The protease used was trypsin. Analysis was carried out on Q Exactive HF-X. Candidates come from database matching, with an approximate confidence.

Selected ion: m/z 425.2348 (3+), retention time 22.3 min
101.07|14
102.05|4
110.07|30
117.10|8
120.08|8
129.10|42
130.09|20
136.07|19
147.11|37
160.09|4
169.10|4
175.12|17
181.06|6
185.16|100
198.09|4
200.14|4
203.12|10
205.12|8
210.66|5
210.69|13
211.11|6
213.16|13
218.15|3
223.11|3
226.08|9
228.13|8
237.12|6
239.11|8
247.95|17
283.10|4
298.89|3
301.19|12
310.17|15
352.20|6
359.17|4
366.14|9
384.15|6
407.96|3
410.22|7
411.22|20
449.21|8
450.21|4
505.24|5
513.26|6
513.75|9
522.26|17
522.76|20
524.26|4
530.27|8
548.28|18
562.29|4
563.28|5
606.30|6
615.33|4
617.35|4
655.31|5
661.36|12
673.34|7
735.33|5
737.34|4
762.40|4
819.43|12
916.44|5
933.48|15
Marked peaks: y1 147.11, y2 310.17, y3 411.22, y4 548.28, y5 661.36, y6 762.40, y7 819.43, y7(2+) 410.22, y8 933.48, b2 213.16, y1-H2O 129.10, y1-NH3 130.09, y4-H2O 530.27, y8-NH3 916.44, y9-H2O(2+) 522.26, y9-NH3(2+) 522.76, a2 185.16, internal-VQ-CO 200.14, internal-VQ 228.13, internal-HT 239.11, internal-TLH 352.20, imm Q 101.07, imm H 110.07, imm Y 136.07
Best match: LVQNGTLHTYK
Certainty: firm
Mods: none | Calculated monoisotopic mass: 1272.6826 Da | Intensity explained: 64% | Backbone bonds with an ion: 9 of 10 | Observed mass: 1272.683 Da | Residues whose order the peaks leave open: L1-V2